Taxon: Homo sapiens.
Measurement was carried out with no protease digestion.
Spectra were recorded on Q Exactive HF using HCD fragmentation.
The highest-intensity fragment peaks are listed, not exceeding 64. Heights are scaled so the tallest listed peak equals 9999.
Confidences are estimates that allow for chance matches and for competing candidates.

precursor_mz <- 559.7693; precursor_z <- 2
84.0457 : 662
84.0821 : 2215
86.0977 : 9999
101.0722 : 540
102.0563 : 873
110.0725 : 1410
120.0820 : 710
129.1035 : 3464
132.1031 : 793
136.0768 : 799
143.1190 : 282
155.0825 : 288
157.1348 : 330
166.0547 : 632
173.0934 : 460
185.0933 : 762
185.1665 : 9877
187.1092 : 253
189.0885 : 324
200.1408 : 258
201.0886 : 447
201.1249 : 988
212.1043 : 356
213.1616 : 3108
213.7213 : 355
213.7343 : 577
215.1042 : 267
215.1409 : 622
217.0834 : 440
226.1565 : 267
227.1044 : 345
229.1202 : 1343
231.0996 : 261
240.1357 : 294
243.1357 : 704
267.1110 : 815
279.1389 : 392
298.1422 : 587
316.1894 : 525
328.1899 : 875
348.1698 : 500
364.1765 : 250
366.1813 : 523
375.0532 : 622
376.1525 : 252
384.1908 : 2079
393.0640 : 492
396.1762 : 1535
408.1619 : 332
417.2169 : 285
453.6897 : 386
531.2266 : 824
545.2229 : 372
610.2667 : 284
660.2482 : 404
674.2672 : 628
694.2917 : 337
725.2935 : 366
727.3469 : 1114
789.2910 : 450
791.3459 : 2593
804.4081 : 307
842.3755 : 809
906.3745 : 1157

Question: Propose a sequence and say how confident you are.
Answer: LVDPYM[Oxidation]HEV
Match confidence: 99%

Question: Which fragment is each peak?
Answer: immonium L/I 86.10 | a2 185.17 | b2 213.16 | y6 791.35 | y3 384.19 | y6²⁺ 396.18 | immonium H 110.07 | y2-H2O 229.12 | y7 906.37 | y6-CH4SO 727.35 | b3 328.19 | immonium E 102.06 | y4 531.23 | internal HE 267.11 | y7-CH4SO 842.38 | immonium Y 136.08 | immonium E-H2O 84.05 | internal PYM[Oxidation]HE 674.27 | y3-H2O 366.18 | y7²⁺ 453.69 | internal PYM[Oxidation]H 545.22 | y5 694.29 | internal PYM[Oxidation] 408.16 | internal VD 215.10 | internal VD-CO 187.11 | internal DPY 376.15 | y6-CH4SO²⁺ 364.18

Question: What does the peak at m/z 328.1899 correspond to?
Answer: The peak at m/z 328.1899 is the ion b3, which here means the first 3 residues (LVD), charge 1+.